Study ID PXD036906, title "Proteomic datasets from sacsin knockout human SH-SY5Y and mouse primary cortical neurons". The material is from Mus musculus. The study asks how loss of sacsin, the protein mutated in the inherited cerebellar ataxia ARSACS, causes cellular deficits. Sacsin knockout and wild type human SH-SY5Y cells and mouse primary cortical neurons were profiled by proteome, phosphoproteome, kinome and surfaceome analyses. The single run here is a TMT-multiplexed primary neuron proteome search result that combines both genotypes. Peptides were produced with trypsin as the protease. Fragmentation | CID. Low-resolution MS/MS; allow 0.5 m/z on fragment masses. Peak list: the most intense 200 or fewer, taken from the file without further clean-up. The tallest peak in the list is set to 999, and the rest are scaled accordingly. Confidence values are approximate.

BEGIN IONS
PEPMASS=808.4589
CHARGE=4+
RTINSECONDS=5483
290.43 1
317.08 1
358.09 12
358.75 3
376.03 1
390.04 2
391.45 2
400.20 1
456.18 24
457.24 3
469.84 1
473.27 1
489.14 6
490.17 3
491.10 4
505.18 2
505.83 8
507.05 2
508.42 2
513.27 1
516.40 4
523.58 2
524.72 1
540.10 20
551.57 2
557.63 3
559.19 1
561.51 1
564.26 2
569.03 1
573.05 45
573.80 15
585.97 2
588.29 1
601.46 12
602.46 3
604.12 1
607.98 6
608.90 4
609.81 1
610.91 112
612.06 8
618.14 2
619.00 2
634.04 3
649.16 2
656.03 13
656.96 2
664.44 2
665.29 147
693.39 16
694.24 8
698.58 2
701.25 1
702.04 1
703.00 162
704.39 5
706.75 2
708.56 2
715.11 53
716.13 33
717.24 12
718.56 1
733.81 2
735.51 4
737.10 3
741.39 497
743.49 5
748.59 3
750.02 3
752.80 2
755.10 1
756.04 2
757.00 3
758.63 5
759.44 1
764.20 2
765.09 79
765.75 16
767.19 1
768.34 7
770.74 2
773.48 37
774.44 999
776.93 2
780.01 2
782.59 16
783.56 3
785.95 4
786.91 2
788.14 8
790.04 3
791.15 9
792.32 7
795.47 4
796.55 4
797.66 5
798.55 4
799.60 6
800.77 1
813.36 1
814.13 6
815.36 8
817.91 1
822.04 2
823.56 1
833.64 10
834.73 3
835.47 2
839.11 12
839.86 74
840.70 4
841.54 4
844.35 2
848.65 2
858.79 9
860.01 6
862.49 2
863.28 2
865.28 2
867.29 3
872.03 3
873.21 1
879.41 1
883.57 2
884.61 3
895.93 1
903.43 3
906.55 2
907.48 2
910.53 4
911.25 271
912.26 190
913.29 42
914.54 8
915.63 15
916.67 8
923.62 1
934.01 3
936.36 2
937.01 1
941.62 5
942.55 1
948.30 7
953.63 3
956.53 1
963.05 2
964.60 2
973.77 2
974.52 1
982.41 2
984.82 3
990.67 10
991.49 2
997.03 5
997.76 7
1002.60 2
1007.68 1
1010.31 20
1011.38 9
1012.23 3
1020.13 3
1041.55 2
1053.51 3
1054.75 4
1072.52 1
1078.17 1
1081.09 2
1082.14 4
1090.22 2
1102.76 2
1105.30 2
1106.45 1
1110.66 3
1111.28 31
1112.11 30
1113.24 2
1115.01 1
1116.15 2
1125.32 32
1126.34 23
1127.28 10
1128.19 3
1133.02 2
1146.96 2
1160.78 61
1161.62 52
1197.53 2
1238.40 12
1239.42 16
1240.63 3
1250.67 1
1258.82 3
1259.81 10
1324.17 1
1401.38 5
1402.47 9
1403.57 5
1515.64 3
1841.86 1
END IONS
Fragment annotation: 715.11 (y6) | 456.18 (y8^2+) | 1010.31 (y9) | 1125.32 (y10) | 573.05 (b13^3+) | 665.29 (b15^3+) | 703.00 (b16^3+) | 1111.28 (b17^2+) | 741.39 (b17^3+) | 1160.78 (b18^2+) | 610.91 (b14^3+ or y11-18^2+) | 774.44 (b11^2+ or b18^3+) | 911.25 (y8 or y16^2+) | 1011.38 (y9 13C) | 1126.34 (y10 13C)
Candidate: [TMT6plex]-RLTLPEYLPPHAVIYIDVPVPEVQSR
Assignment confidence: probable, 90%
Error: -0.0 ppm; Matched intensity: 67%; Bond coverage: 6 of 25; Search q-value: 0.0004; Protein match: NADH dehydrogenase [ubiquinone] 1 alpha subcomplex subunit 10, mitochondrial (Ndufa10, Q99LC3); Organism: Mus musculus; Measured neutral mass: 3229.806 Da; Order taken from the database: R1-V13, I14-Y15, P19-V20, P21-R26